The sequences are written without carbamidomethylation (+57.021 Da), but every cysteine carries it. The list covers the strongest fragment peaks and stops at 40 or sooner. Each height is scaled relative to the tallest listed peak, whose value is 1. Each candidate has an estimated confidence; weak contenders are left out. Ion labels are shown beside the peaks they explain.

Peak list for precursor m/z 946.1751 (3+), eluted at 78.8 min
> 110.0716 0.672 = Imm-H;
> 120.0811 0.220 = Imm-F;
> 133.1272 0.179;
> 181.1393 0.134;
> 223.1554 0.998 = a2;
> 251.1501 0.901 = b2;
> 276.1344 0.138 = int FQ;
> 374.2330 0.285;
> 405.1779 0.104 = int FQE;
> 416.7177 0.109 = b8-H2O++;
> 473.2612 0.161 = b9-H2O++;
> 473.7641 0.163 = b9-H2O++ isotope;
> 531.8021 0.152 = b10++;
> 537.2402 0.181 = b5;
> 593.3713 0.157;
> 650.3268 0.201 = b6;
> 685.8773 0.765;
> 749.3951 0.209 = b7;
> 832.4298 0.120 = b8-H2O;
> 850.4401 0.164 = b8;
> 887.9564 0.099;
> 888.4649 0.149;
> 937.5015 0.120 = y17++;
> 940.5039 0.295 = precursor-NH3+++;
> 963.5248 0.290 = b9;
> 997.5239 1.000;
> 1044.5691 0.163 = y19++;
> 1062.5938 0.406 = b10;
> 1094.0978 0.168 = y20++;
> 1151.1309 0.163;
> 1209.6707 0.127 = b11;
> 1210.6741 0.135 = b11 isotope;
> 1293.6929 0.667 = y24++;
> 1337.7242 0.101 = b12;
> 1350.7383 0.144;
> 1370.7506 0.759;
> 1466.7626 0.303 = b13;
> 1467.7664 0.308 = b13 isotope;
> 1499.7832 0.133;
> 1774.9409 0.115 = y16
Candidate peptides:
1. HIGNDIVTIVFQEPGALPFTPKSIRS - very likely
Elemental formula: C130H206N34O37; Calculated mass: 2835.5283 Da; Share of listed intensity explained: 66%; Cleavages seen: 10 of 25; From protein: Signal-induced proliferation-associated 1-like protein 2 (SIPA1L2, Q9P2F8); Protein positions: 701-726; Species: Homo sapiens

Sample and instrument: This one is from Homo sapiens. Triplex SILAC-labelled cells treated with DMSO or lenalidomide; lysates digested, either anti-K-ε-GG (diGly) peptide enrichment or whole proteome; basic reversed-phase fractionation; LC-MS/MS on Q Exactive. Frag. method: HCD.